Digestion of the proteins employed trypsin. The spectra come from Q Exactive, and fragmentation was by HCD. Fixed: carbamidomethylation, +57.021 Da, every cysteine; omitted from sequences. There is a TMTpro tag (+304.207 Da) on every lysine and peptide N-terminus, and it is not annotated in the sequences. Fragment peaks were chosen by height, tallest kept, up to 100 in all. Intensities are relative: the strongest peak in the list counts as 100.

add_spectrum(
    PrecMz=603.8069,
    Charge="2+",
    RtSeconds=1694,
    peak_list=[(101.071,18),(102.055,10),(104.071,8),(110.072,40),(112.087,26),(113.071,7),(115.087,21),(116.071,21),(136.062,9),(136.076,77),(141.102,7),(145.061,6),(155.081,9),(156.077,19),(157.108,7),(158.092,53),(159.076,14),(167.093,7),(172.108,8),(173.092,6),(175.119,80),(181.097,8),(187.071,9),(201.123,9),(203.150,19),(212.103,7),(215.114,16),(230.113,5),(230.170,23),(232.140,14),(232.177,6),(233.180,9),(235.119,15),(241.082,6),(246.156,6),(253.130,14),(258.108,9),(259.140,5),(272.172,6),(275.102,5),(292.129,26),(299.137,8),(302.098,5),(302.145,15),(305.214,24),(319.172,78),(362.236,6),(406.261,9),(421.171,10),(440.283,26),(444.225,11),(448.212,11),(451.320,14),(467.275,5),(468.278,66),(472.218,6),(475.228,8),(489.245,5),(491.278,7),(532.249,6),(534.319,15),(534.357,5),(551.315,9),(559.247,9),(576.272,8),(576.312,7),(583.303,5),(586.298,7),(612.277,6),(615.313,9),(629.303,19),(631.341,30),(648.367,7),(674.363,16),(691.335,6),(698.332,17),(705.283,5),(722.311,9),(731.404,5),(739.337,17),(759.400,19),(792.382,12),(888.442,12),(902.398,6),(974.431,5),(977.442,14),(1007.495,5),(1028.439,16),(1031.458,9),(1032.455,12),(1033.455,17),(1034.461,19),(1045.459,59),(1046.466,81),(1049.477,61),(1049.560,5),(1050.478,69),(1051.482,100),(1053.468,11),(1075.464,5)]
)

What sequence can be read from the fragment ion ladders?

With m/z 603.8069 and charge 2+, the precursor has a neutral mass of 1205.599 Da.

Start at 19.018 (water plus a proton) and follow the y series from the C-terminus:
y1 175.119: +156.101 = R
y2 232.140: +57.021 = G
y3 319.172: +87.032 = S
y4 448.212: +129.040 = E
y5 576.272: +128.060 = Q
y6 739.337: +163.065 = Y
From: last y ion; to: whole peptide (MH+); difference: 467.27 = Y with the terminal +304.21

b ions read from the N-terminal end; the starting point is a proton (1.007):
b1 468.278: +467.271 = Y with the terminal +304.21
b2 631.341: +163.063 = Y
b3 759.400: +128.059 = Q
b4 888.442: +129.042 = E
Step from the final b ion to the whole peptide (MH+ - H2O): 300.15 = a stretch that the mass alone does not identify

The assignment is YYQESGR, and calculation gives its mass as 1205.600 Da.

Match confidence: 0.99
Ions assigned:
- y1, 175.119
- y3, 319.172
- imm. Y, 136.076
- b1, 468.278
- y1-17, 158.092
- b2, 631.341
- imm. R-17, 112.087
- a1, 440.283
- tag ion, 305.214
- b3, 759.400
- imm. Q, 101.071
- y6, 739.337
- y2-17, 215.114
- y3-17, 302.145
- y2, 232.140
- b4, 888.442
- y4, 448.212
- internal-YQE, 421.171
- imm. E, 102.055
- y5-17, 559.247
- y6-17, 722.311
- y5, 576.272
- y1-18, 157.108
- a3, 731.404